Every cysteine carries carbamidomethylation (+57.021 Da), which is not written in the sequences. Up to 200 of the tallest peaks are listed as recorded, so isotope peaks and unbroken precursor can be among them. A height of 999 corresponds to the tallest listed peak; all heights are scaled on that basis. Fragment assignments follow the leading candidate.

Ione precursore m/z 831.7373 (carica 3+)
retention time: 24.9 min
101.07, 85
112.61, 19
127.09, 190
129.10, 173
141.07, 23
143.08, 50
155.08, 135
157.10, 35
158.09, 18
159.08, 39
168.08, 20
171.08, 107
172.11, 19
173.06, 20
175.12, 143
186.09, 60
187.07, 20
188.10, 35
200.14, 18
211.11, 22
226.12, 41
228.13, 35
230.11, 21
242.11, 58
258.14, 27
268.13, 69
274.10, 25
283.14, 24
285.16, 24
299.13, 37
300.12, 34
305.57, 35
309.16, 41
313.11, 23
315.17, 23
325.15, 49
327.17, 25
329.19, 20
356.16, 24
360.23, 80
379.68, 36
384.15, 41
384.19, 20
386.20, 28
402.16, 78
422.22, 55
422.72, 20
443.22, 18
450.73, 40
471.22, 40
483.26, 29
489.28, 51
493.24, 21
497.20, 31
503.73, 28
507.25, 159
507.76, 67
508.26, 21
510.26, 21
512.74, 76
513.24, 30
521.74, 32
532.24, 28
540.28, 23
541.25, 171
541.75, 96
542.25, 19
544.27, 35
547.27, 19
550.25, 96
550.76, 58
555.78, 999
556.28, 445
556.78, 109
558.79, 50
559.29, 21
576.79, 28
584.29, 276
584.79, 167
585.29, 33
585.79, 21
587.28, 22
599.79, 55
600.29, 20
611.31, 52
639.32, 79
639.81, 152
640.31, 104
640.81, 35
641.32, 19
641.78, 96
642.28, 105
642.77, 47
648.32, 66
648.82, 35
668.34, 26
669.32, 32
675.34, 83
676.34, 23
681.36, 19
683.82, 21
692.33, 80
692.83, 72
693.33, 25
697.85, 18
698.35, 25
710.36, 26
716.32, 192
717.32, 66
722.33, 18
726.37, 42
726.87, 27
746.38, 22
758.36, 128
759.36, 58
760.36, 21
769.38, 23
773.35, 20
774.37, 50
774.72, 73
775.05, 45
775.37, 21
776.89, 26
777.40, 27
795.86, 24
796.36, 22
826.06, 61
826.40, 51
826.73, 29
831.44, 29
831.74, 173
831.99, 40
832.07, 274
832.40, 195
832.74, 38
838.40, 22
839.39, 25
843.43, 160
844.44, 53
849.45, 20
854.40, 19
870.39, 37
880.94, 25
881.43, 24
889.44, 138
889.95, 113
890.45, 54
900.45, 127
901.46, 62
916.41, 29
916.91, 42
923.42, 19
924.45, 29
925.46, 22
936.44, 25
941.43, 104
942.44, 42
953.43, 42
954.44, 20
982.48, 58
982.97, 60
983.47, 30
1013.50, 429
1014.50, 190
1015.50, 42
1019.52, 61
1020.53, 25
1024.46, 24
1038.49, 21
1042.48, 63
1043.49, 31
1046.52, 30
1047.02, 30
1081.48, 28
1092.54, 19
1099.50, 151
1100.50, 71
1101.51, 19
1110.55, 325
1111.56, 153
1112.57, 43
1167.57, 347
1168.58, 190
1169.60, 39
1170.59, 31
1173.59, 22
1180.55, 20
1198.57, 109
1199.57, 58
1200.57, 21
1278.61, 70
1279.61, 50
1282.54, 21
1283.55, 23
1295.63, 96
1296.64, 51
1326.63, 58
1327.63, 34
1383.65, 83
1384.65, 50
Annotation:
101.07 → immonium Q
127.09 → internal PG-CO
129.10 → internal GV-CO
141.07 → internal TG-H2O
143.08 → internal P(ox)G-CO
155.08 → internal PG
157.10 → internal GV
158.09 → y1-NH3
159.08 → internal TG
171.08 → internal P(ox)G
172.11 → y3-NH3++
173.06 → b2
175.12 → y1
186.09 → internal QG
187.07 → internal GE
200.14 → internal AK
211.11 → internal PP(ox)
226.12 → internal PGA
228.13 → internal VQ
230.11 → internal TGA
258.14 → internal TGV
268.13 → internal GPP(ox)
274.10 → b3
283.14 → internal QGP
285.16 → internal GVQ
313.11 → b4-H2O
315.17 → internal KGE
325.15 → internal GPP(ox)G
327.17 → internal PGAT
360.23 → y3
384.15 → b5-H2O
384.19 → internal PGATG
386.20 → internal AKGE
402.16 → b5
422.22 → y8++
422.72 → y8++ isotope
450.73 → y9++
471.22 → b11++
483.26 → internal PGATGV
489.28 → y4
493.24 → internal PP(ox)GPAG
507.25 → y10++
507.76 → y10++ isotope
508.26 → y10++ 2nd isotope
512.74 → b12-H2O++
513.24 → b12-H2O++ isotope
521.74 → b12++
541.25 → b13-H2O++
541.75 → b13-H2O++ isotope
542.25 → b13-H2O++ 2nd isotope
550.25 → b13++
550.76 → b13++ isotope
555.78 → y11++
556.28 → y11++ isotope
556.78 → y11++ 2nd isotope
584.29 → y12++
584.79 → y12++ isotope
585.29 → y12++ 2nd isotope
585.79 → y12++ 3rd isotope
587.28 → b7
599.79 → b14++
600.29 → b14++ isotope
639.32 → y13-H2O++
639.81 → y13-NH3++
640.31 → y13-NH3++ isotope
640.81 → y13-NH3++ 2nd isotope
648.32 → y13++
648.82 → y13++ isotope
675.34 → y6
676.34 → y6 isotope
692.33 → b16++
692.83 → b16++ isotope
693.33 → b16++ 2nd isotope
697.85 → y14++
698.35 → y14++ isotope
716.32 → b8
717.32 → b8 isotope
726.37 → y15++
726.87 → y15++ isotope
746.38 → y7
776.89 → y16++
777.40 → y16++ isotope
826.06 → p-NH3+++
826.40 → p-NH3+++ isotope
826.73 → p-NH3+++ 2nd isotope
831.74 → p+++
832.07 → p+++ isotope
832.40 → p+++ 2nd isotope
832.74 → p+++ 3rd isotope
843.43 → y8
844.44 → y8 isotope
870.39 → b10
889.44 → y19++
889.95 → y19++ isotope
890.45 → y19++ 2nd isotope
900.45 → y9
901.46 → y9 isotope
923.42 → b11-H2O
941.43 → b11
942.44 → b11 isotope
982.48 → y21++
982.97 → y21++ isotope
983.47 → y21++ 2nd isotope
1013.50 → y10
1014.50 → y10 isotope
1015.50 → y10 2nd isotope
1024.46 → b12-H2O
1042.48 → b12
1043.49 → b12 isotope
1046.52 → y22++
1047.02 → y22++ isotope
1081.48 → b13-H2O
1092.54 → y11-H2O
1099.50 → b13
1100.50 → b13 isotope
1101.51 → b13 2nd isotope
1110.55 → y11
1111.56 → y11 isotope
1167.57 → y12
1168.58 → y12 isotope
1180.55 → b14-H2O
1198.57 → b14
1199.57 → b14 isotope
1200.57 → b14 2nd isotope
1278.61 → y13-NH3
1279.61 → y13-NH3 isotope
1295.63 → y13
1296.64 → y13 isotope
1326.63 → b15
1327.63 → b15 isotope
1383.65 → b16
1384.65 → b16 isotope
Hits: {"GDTGAKGEPGATGVQGPP(ox)GPAGEEGKR": "90%"}
Error: +0.4 ppm
Intensity explained: 83%
Source protein: Collagen alpha-1(I) chain (Col1a1, P11087)
Precursor neutral mass: 2492.190 Da

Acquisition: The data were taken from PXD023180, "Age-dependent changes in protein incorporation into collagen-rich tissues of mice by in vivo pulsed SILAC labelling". Sample species: Mus musculus. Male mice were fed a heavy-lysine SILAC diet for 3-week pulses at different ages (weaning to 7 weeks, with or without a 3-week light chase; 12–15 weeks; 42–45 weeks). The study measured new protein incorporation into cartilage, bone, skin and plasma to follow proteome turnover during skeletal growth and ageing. Conditions of this sample: treatment: pulsed SILAC heavy lysine diet. Proteins were subjected to digestion with trypsin. Acquired with HCD fragmentation.